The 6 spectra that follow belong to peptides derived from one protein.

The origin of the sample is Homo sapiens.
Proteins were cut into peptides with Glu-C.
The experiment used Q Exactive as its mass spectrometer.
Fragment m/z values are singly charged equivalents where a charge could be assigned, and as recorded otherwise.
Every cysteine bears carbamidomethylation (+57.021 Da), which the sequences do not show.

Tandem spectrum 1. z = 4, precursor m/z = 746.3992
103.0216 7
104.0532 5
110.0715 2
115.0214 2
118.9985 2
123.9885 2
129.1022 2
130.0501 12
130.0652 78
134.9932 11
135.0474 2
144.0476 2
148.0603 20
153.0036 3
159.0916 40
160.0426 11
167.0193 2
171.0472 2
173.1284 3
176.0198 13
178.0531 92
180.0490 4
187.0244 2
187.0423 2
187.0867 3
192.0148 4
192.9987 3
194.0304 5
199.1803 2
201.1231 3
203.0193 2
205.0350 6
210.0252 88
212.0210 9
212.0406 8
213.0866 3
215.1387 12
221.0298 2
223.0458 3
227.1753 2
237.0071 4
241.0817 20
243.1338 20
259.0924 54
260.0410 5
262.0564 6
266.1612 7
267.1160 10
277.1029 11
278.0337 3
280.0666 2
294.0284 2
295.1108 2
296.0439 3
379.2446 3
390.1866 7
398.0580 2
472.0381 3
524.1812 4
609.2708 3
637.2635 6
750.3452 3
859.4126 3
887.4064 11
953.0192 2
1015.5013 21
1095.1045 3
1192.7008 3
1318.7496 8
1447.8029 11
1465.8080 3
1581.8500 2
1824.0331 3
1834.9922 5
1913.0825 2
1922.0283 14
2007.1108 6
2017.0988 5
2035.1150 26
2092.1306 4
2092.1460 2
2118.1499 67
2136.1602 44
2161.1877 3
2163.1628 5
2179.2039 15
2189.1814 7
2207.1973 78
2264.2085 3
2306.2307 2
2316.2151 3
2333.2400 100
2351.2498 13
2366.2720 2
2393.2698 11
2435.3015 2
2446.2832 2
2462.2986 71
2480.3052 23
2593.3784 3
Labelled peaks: 148.0603: y1 +E, 277.1029: y2 +E, 390.1866: y3 +L, 295.1108: b2 +MY, 524.1812: b4 +DN, 637.2635: b5 +I, 750.3452: b6 +L, 887.4064: b7 +H, 1015.5013: b8 +K, 1581.8500: b13, 1834.9922: b16 +PGV, 1922.0283: b17 +S, 2035.1150: b18 +L, 2136.1602: b19 +T, 2207.1973: b20 +A, 2393.2698: b21 +W, 2480.3052: b22 +S, 2593.3784: b23 +I, 130.0501: y1-H2O, 259.0924: y2-H2O, 2017.0988: b18-H2O, 2118.1499: b19-H2O, 2189.1814: b20-H2O, 1095.1045: b20-H2O++, 2462.2986: b22-H2O, 267.1160: a2, 609.2708: a5, 859.4126: a7, 2007.1108: a18, 2179.2039: a20, 173.1284: LS-CO internal, 199.1803: IL-CO internal, 201.1231: LS internal, 215.1387: LT internal, 227.1753: IL internal, 243.1338: LE internal, 266.1612: HK internal, 379.2446: LHK internal, 104.0532: immonium M, 110.0715: immonium H, 159.0916: immonium W
Candidate peptides: {"MYDNILHKPLSLRPGVSLTAWSILEE": "99%"}

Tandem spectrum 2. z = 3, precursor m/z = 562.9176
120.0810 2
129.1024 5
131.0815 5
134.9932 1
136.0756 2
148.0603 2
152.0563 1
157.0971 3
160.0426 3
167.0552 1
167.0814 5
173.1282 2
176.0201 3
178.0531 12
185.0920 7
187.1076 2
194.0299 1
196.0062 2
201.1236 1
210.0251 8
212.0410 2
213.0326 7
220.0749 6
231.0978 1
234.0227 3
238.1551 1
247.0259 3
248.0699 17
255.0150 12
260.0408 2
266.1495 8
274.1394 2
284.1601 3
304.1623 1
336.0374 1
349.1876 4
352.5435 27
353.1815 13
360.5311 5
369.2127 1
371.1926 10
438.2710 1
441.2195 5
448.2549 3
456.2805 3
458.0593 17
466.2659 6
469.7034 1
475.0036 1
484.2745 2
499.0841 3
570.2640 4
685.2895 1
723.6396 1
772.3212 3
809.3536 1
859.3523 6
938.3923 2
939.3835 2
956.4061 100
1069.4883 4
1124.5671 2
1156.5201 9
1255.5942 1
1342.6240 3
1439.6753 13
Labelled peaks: 148.0603: y1 +E, 304.1623: y2 +R, 441.2195: y3 +H, 570.2640: y4 +E, 685.2895: y5 +D, 772.3212: y6 +S, 859.3523: y7 +S, 956.4061: y8 +P, 1069.4883: y9 +I, 1156.5201: y10 +S, 1255.5942: y11 +V, 1342.6240: y12 +S, 1439.6753: y13 +P, 248.0699: b2 +SC, 938.3923: y8-H2O, 939.3835: y8-NH3, 469.7034: y8-H2O++, 220.0749: a2, 157.0971: PS-CO internal, 167.0814: PS-H2O internal, 173.1282: SI-CO internal, 185.0920: PS internal, 187.1076: SV internal, 201.1236: SI internal, 266.1495: PSV-H2O internal, 274.1394: SVS internal, 284.1601: PSV internal, 371.1926: PSVS internal, 484.2745: PSVSI internal
Candidate peptides: {"SCPSVSIPSSDEHRE": "99%"}

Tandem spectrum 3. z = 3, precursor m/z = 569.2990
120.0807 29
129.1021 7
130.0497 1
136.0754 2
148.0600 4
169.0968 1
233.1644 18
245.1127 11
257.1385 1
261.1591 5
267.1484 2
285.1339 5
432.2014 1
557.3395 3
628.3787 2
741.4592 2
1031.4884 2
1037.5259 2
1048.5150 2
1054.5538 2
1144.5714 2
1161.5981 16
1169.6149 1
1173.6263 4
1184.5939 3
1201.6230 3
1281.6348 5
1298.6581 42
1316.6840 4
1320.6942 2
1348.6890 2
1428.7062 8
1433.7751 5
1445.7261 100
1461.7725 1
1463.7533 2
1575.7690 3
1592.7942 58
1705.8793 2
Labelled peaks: 148.0600: y1 +E, 245.1127: y2 +P, 1048.5150: y8, 1161.5981: y9 +L, 1298.6581: y10 +H, 1445.7261: y11 +F, 1592.7942: y12 +F, 261.1591: b2 +LF, 1461.7725: b11, 130.0497: y1-H2O, 1031.4884: y8-NH3, 1144.5714: y9-NH3, 1281.6348: y10-NH3, 1428.7062: y11-NH3, 1575.7690: y12-NH3, 1054.5538: b8-NH3, 233.1644: a2, 1433.7751: a11, 1705.8793: precursor, 257.1385: FH-CO internal, 285.1339: FH internal, 432.2014: FFH internal, 120.0807: immonium F
Candidate peptides: {"LFFHLQRERSFPE": "99%"}

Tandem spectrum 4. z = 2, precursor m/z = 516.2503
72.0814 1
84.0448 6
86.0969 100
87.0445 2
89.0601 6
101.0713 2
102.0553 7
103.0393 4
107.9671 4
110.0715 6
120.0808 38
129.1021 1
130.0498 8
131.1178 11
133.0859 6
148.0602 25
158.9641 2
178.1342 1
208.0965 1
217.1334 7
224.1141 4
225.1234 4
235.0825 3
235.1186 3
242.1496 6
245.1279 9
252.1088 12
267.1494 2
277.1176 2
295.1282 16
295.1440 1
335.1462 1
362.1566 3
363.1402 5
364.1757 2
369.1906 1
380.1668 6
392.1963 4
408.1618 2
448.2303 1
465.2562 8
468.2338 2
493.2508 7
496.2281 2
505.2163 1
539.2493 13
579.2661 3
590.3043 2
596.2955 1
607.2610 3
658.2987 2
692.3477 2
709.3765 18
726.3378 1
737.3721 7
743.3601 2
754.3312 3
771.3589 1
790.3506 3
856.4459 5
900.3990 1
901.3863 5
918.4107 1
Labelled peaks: 148.0602: y1 +E, 295.1282: y2 +F, 539.2493: y4 +PF, 790.3506: y6 +NH, 918.4107: y7 +Q, 242.1496: b2 +IQ, 493.2508: b4 +NH, 590.3043: b5 +P, 737.3721: b6 +F, 369.1906: b6++, 130.0498: y1-H2O, 277.1176: y2-H2O, 658.2987: y5-H2O, 900.3990: y7-H2O, 901.3863: y7-NH3, 225.1234: b2-NH3, 465.2562: a4, 709.3765: a6, 217.1334: PF-CO internal, 224.1141: NH-CO internal, 235.1186: HP internal, 245.1279: PF internal, 252.1088: NH internal, 267.1494: FF-CO internal, 295.1440: FF internal, 380.1668: QNH internal, 392.1963: PFF internal, 496.2281: NHPF internal, 84.0448: immonium E-H2O, 86.0969: immonium L/I, 101.0713: immonium Q, 102.0553: immonium E, 110.0715: immonium H, 120.0808: immonium F
Candidate peptides: {"IQNHPFFE": "99%"}

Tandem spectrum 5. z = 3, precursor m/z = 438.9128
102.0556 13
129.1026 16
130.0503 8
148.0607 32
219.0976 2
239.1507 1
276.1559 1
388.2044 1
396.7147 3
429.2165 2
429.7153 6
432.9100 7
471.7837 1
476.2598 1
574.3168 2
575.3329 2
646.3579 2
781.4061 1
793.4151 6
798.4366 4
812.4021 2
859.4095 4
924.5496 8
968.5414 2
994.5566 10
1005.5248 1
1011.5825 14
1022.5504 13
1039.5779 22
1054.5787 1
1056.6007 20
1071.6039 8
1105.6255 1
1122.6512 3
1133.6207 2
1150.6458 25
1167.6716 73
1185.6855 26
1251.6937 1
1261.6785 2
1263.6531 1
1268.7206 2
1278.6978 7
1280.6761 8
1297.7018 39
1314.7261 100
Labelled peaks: 148.0607: y1 +E, 276.1559: y2 +K, 1071.6039: y9, 798.4366: b6, 968.5414: b8 +LG, 1039.5779: b9 +A, 1167.6716: b10 +K, 130.0503: y1-H2O, 1054.5787: y9-NH3, 781.4061: b6-NH3, 476.2598: b8-NH3++, 1022.5504: b9-NH3, 1150.6458: b10-NH3, 575.3329: b10-H2O++, 1011.5825: a9, 432.9100: precursor-H2O+++, 1314.7261: precursor, 102.0556: immonium E
Candidate peptides: {"KDRQNRLGAKE": "99%"}

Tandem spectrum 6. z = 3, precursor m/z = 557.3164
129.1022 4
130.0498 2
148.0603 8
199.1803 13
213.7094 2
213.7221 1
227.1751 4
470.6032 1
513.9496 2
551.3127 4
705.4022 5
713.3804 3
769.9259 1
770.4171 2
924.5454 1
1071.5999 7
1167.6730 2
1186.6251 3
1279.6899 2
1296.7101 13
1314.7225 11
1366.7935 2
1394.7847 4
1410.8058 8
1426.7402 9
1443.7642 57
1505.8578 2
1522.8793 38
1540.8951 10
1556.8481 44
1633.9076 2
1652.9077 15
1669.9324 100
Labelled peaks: 148.0603: y1 +E, 1071.5999: y9, 1186.6251: y10 +D, 1314.7225: y11 +K, 1443.7642: y12 +E, 1556.8481: y13 +L, 227.1751: b2 +LL, 1394.7847: b12, 1522.8793: b13 +K, 130.0498: y1-H2O, 770.4171: y7-NH3, 1296.7101: y11-H2O, 1426.7402: y12-NH3, 713.3804: y12-H2O++, 769.9259: y13-H2O++, 1505.8578: b13-NH3, 199.1803: a2, 1366.7935: a12, 551.3127: precursor-H2O+++, 1669.9324: precursor
Candidate peptides: {"LLEKDRQNRLGAKE": "99%"}

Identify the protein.
Serine/threonine-protein kinase Sgk3 (SGK3, Q96BR1).

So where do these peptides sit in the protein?
SCPSVSIPSSDEHRE (12-26), LFFHLQRERSFPE (248-260), MYDNILHKPLSLRPGVSLTAWSILEE (369-394), LLEKDRQNRLGAKE (395-408), KDRQNRLGAKE (398-408), IQNHPFFE (413-420).

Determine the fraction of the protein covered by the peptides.
A total of 76 of 496 residues (15%).